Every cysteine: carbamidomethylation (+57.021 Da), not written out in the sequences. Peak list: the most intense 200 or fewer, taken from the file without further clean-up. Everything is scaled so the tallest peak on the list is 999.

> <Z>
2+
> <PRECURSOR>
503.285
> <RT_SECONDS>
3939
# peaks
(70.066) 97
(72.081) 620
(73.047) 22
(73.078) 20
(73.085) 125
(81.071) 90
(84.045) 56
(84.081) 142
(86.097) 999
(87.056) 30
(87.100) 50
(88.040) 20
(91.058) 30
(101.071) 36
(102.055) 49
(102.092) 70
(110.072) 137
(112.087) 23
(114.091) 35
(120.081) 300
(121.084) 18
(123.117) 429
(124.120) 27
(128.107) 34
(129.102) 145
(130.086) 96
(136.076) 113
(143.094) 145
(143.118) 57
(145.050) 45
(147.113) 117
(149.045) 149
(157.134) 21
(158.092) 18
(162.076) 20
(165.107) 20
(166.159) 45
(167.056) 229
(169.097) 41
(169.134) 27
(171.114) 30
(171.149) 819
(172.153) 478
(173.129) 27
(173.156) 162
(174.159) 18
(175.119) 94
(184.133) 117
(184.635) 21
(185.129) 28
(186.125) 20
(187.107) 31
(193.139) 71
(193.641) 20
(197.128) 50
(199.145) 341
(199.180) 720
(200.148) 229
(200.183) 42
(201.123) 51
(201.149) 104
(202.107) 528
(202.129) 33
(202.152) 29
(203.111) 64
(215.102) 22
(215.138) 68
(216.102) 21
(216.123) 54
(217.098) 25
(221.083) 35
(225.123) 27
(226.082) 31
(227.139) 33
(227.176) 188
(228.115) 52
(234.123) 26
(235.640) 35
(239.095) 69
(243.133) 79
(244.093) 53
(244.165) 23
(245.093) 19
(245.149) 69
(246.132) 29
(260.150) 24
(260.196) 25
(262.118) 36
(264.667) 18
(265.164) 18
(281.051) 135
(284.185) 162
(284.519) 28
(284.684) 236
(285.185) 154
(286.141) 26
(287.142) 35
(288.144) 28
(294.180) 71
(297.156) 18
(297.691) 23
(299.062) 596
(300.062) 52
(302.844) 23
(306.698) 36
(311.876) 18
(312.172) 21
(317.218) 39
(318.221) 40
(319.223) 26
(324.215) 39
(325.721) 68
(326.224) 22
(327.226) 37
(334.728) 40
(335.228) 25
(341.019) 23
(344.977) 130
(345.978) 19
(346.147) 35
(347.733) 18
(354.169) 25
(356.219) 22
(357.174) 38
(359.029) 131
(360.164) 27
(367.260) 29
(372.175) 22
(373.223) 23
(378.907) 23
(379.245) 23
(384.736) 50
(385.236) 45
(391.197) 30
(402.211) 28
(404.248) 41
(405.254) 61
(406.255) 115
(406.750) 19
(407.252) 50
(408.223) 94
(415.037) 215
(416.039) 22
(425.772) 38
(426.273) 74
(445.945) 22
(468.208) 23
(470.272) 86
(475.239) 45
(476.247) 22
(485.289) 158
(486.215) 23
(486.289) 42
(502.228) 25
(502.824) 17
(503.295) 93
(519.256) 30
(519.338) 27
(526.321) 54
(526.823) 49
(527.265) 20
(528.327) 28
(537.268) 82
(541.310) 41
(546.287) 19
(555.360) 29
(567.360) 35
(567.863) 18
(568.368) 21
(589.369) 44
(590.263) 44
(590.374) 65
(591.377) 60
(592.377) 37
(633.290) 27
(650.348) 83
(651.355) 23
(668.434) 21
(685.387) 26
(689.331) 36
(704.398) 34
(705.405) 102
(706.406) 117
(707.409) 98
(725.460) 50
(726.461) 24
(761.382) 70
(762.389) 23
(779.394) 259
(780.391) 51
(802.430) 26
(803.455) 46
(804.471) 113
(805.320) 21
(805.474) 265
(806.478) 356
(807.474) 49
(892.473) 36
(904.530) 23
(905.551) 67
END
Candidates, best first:
  LIEIENFK [99%]
Mods: none | Calculated mass: 1004.5542 Da | Bonds covered: 7 of 7 | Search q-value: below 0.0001 | Observed mass: 1004.555 Da | Order not shown by the fragments: none
Explained peaks: E-H2O immonium (84.045); K-NH3 immonium (84.081); L/I immonium (86.097); N immonium (87.056); L/I immonium iso1 (87.100); E immonium (102.055); F immonium (120.081); F immonium iso1 (121.084); y1-H2O (129.102); y1-NH3 (130.086); y1 (147.113); a2 (199.180); a2 iso1 (200.183); b2 (227.176); y2 (294.180); b3 (356.219); int IEN (357.174); int EIE (372.175); y3-NH3 (391.197); y3 (408.223); int EIEN (486.215); y4-H2O (519.256); y4 (537.268); y5 (650.348); y5 iso1 (651.355); y6-H2O (761.382); y6-H2O iso1 (762.389); y6 (779.394); y6 iso1 (780.391); y7 (892.473)

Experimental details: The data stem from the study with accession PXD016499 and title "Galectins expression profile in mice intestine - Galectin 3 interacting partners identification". The sample was obtained from Mus musculus. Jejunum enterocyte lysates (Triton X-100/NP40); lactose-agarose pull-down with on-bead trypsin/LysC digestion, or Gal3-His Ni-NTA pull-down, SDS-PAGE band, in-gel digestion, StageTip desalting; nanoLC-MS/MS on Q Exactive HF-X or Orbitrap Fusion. Sample details: strain: C57BL/6; material: jejunum enterocytes. enzyme=trypsin. Fragmentation = HCD.